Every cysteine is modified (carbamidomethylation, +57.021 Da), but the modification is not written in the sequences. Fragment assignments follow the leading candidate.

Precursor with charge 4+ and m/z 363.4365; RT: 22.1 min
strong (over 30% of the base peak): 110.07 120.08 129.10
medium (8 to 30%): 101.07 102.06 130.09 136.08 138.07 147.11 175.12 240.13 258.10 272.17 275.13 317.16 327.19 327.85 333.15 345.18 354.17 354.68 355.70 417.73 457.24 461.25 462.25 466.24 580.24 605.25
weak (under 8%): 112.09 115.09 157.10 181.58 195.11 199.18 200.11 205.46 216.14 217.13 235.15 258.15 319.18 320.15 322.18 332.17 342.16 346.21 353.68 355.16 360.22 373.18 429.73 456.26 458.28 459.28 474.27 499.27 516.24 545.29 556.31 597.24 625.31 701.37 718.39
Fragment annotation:
- y1 +K, 147.11
- y3 +AQ, 346.21
- y4 +Q, 474.27
- y6 +PF, 718.39
- y10^2, 545.29
- b2 +HH, 275.13
- b2^2, 138.07
- b3^2 +S, 181.58
- b6 +GGE, 605.25
- y1-H2O, 129.10
- y1-NH3, 130.09
- y2-NH3, 258.15
- y4-H2O, 456.26
- y4-NH3, 457.24
- y6-NH3, 701.37
- immonium Q, 101.07
- immonium E, 102.06
- immonium H, 110.07
- immonium F, 120.08
Possible identities:
#1 HHSGGEKPFQAQK (confidence 99%)
Modified residues: none; Molecular formula: C63H95N21O19; Monoisotopic mass: 1449.7113 Da; Explained intensity: 49%; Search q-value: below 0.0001; Protein match: Ribonucleases P/MRP protein subunit POP1 (POP1, Q99575); Location: 34-46; Organism: Homo sapiens; Precursor neutral mass: 1449.717 Da

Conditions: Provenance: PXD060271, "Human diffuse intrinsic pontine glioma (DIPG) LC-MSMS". Organism: Homo sapiens. The sample: material: cells; extract: anti-Flag immunoprecipitation. Digest: trypsin. Fragmentation by HCD; spectra measured on Q Exactive HF.